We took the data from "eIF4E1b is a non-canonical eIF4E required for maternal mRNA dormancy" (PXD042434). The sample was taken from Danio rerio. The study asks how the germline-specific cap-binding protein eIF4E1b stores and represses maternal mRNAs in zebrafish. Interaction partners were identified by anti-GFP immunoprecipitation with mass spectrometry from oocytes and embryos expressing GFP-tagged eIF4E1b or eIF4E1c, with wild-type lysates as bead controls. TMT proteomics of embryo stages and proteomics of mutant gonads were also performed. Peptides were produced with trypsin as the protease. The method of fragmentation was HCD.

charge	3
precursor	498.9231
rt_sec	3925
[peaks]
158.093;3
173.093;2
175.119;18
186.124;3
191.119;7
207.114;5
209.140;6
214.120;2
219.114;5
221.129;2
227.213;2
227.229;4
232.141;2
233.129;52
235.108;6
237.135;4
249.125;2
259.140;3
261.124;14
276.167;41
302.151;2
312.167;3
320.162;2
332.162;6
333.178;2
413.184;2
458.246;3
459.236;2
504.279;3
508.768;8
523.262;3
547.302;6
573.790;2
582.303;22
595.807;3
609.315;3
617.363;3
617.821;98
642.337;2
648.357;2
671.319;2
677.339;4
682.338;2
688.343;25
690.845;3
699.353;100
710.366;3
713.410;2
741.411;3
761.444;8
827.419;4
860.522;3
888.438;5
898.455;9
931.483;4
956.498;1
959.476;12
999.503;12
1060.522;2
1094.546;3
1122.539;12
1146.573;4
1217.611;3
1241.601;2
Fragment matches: 175.119 [y1 +R]; 276.167 [y2 +T]; 688.343 [y5 +PWE]; 458.246 [y7++ +AR]; 508.768 [y8++ +T]; 582.303 [y9++ +F]; 617.821 [y10++ +A]; 699.353 [y11++ +Y]; 261.124 [b2 +PY]; 332.162 [b3 +A]; 158.093 [y1-NH3]; 259.140 [y2-NH3]; 671.319 [y5-NH3]; 827.419 [y6-NH3]; 898.455 [y7-NH3]; 999.503 [y8-NH3]; 1146.573 [y9-NH3]; 573.790 [y9-NH3++]; 1217.611 [y10-NH3]; 690.845 [y11-NH3++]; 233.129 [a2]; 173.093 [int TA]; 191.119 [int AF-CO]; 207.114 [int YA-CO]; 219.114 [int AF]; 221.129 [int FT-CO]; 235.108 [int YA]; 249.125 [int FT]; 302.151 [int AFT-H2O]; 320.162 [int AFT]; 413.184 [int PWE]
Top candidate: PYAFTARPWETR
Chance of being right: 0.99
Mods: none
Formula: C70H99N19O18
Precursor error: +4.0 ppm
Share of listed intensity explained: 80%
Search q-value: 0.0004
From protein: NADH-ubiquinone oxidoreductase 75 kDa subunit, mitochondrial (ndufs1, Q5RKM2)
Location: 239-250
Organism: Danio rerio